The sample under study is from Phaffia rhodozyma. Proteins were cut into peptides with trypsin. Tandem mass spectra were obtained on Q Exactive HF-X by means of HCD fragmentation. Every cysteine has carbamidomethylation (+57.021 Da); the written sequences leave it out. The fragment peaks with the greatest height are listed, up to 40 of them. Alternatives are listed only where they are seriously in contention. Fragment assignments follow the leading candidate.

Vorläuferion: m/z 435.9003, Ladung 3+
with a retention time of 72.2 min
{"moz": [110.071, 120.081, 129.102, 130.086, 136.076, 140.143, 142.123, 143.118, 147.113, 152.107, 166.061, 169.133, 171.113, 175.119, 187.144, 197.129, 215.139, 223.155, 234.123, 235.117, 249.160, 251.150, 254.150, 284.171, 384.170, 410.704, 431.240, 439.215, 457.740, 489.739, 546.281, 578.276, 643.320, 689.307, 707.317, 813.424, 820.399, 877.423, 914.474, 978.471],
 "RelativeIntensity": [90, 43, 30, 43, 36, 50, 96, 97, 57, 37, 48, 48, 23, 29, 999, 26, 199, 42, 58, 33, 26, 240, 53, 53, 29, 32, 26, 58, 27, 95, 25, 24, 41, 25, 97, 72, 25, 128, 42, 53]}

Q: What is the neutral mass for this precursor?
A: 1304.679 Da = 3 × (m/z − 1.00728).

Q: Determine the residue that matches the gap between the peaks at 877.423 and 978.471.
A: The peaks are 101.048 apart, matching threonine (T) with residue mass 101.048.

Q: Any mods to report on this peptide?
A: Yes; oxidation on M8.

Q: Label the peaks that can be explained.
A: y1 147.113; y2 284.171; y3 431.240; y4 578.276; y5 707.317; y6 820.399; y6²⁺ 410.704; y7 877.423; y7²⁺ 439.215; y8 978.471; y8²⁺ 489.739; y9²⁺ 546.281; b2 215.139; y1-H2O 129.102; y1-NH3 130.086; y5-CH4SO 643.320; y5-H2O 689.307; y7-CH4SO 813.424; y8-CH4SO 914.474; y8-CH4SO²⁺ 457.740; b2-H2O 197.129; a2 187.144; internal GI-CO 143.118; internal GI 171.113; H immonium 110.071; F immonium 120.081

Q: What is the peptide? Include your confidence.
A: TILTGIEM(ox)FHK (99%)